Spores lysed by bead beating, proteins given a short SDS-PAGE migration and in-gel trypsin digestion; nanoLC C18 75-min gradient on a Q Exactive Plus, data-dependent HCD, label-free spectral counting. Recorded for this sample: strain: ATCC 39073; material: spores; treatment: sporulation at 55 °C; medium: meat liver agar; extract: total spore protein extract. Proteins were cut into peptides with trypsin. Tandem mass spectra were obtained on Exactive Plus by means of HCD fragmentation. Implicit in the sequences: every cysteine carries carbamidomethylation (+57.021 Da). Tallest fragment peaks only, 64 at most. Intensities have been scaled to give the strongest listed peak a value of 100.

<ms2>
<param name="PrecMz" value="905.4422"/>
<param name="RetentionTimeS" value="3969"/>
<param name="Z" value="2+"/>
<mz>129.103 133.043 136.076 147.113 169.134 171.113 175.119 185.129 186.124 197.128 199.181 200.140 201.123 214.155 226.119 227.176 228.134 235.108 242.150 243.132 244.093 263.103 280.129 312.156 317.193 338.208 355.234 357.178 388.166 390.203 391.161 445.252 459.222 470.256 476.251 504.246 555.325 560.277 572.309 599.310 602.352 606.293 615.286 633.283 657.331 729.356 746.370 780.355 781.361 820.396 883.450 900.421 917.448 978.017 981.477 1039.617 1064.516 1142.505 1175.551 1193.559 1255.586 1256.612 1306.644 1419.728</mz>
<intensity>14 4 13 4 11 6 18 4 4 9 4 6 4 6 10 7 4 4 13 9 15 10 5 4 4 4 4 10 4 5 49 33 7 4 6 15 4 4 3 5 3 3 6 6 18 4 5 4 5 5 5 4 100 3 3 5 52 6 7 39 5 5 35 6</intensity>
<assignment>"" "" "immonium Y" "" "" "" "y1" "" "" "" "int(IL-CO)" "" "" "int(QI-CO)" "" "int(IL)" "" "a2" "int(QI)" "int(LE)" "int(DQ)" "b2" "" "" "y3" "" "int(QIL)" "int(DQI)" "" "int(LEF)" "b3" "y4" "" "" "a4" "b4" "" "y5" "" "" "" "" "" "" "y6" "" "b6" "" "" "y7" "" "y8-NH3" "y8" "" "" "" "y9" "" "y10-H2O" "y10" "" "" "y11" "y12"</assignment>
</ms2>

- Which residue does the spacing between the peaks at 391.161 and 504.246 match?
  The observed gap, 113.085, agrees with the residue mass of leucine or isoleucine (L/I), 113.084.

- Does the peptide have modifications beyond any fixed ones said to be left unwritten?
  None to report.

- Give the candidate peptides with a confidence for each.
  #1 FDQILEFPYPDQAAR: high, 99%

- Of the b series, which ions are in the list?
  b2, b3, b4 and b6.